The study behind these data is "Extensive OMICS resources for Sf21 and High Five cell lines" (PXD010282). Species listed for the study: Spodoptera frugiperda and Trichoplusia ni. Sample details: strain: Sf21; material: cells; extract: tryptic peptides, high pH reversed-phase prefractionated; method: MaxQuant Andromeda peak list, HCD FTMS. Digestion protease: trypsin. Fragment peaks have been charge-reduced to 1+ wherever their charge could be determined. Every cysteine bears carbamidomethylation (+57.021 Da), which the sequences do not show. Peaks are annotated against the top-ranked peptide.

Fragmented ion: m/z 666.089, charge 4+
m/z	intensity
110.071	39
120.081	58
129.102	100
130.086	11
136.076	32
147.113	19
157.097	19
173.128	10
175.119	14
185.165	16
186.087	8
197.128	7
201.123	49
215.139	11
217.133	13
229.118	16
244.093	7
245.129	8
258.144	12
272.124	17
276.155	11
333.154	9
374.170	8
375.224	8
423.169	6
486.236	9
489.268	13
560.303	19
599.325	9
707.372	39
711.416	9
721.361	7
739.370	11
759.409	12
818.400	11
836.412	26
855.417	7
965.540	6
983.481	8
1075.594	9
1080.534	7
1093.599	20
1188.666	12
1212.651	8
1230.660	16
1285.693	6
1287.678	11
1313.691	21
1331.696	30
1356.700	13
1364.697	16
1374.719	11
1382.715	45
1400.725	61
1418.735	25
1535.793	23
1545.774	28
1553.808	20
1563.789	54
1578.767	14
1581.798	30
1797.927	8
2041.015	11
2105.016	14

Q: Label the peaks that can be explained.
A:
110.07  imm(H)
120.08  imm(F)
129.10  y1-H2O
130.09  y1-NH3
136.08  imm(Y)
147.11  y1
186.09  int. AN
201.12  int. DL-CO
215.14  a2
217.13  int. PF-CO
229.12  int. DL
245.13  int. PF
258.14  y2-H2O
276.16  y2
333.15  int. FAN
374.17  int. PFE
375.22  y3
489.27  y4
560.30  y5
707.37  y6
721.36  b7-H2O
739.37  b7
818.40  y7-H2O
836.41  y7
965.54  b9
983.48  y8
1075.59  b10-H2O
1080.53  y9
1093.60  b10
1212.65  b11-H2O
1230.66  b11
1313.69  b12-H2O
1331.70  b12
1400.73  b13-H2O
1418.74  b13
1553.81  a14
1563.79  b14-H2O
1581.80  b14

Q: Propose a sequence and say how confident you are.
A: ELARPGDLLQHTSYPFEFANVEK
Conf.: confident